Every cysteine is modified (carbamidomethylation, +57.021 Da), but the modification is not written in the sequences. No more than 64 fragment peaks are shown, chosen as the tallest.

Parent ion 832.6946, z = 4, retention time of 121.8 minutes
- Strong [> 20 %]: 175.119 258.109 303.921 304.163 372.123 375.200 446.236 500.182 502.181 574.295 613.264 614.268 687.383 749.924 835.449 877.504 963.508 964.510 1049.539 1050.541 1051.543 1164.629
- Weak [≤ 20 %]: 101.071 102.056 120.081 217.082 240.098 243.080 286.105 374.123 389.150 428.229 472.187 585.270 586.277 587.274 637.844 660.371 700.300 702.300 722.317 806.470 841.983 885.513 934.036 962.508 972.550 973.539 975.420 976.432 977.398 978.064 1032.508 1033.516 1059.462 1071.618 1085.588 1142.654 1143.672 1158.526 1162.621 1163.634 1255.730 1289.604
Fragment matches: 102.056 (imm. E), 120.081 (imm. F), 660.371 (y6), 722.317 (b14-H2O++), 749.924 (y14++), 806.470 (y15++), 841.983 (y16++), 877.504 (y17++), 885.513 (y8), 934.036 (y18++), 972.550 (y9), 1059.462 (b10), 1071.618 (y10), 1085.588 (y21++), 1142.654 (y11), 1158.526 (b11), 1255.730 (y12)
Best hit: GSNMFNHLSAVSESIAALGWIAVSPKPGPYVK (0.90)
Mass error: +11.1 ppm
Matched intensity: 16%
Bond coverage: 13 of 31
Protein match: Adenylyl cyclase-associated protein 2 (Cap2, Q9CYT6)
Location: 126-157
Protein's organism: Mus musculus
Observed mass: 3326.749 Da
Order not shown by the fragments: G1-A10, S12-S14, G19-W20, P25-K26, P27-K32

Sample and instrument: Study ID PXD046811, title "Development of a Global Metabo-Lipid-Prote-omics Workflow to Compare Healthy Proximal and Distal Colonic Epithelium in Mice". Species sampled: Mus musculus. MTBE/MeOH/NH4Cl extraction; protein pellet lysed in urea, reduced, alkylated, trypsin digested, C18 desalted; nanoLC Q Exactive HF-X, DDA, positive mode. Sample details: genotype: wild type; health: healthy. The digestion used trypsin. Mass spectrometer: Q Exactive HF-X. Fragmentation method: HCD.